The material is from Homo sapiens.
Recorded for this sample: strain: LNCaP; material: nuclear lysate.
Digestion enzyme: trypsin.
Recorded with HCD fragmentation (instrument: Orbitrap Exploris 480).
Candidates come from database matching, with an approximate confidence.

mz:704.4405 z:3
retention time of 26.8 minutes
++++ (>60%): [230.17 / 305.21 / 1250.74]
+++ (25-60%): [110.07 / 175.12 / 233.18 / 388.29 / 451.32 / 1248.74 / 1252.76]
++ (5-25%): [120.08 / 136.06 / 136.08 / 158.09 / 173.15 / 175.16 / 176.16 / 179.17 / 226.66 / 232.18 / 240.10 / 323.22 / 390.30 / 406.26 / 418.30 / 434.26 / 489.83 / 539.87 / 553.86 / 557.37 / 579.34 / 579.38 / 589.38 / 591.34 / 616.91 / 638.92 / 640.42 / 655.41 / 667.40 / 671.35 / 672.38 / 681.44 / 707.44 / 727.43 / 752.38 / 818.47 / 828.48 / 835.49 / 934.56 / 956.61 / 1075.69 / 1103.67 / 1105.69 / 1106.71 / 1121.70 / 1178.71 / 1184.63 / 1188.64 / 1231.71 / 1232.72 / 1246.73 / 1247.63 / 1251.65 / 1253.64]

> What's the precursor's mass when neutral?
2110.300 Da, where the mass equals 3 times (m/z − 1.00728).

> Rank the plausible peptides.
[TMTpro]-LK[TMTpro]QQAVQQQK[TMTpro]
Confidence in the match: 99%
Also possible: nothing close

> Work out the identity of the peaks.
* 451.32 = y1
* 579.38 = y2
* 707.44 = y3
* 835.49 = y4
* 934.56 = y5
* 418.30 = b1
* 489.83 = b3++
* 1106.71 = b4
* 553.86 = b4++
* 589.38 = b5++
* 638.92 = b6++
* 818.47 = y4-NH3
* 390.30 = a1
* 305.21 = cleaved tag

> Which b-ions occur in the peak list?
b1, b3, b4, b5 and b6.

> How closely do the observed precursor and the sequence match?
Theoretical m/z 704.4421; mass error -2.2 ppm.

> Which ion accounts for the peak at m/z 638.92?
The ion at m/z 638.92 is b6++, corresponding to the first 6 residues (LKQQAV), charge 2+.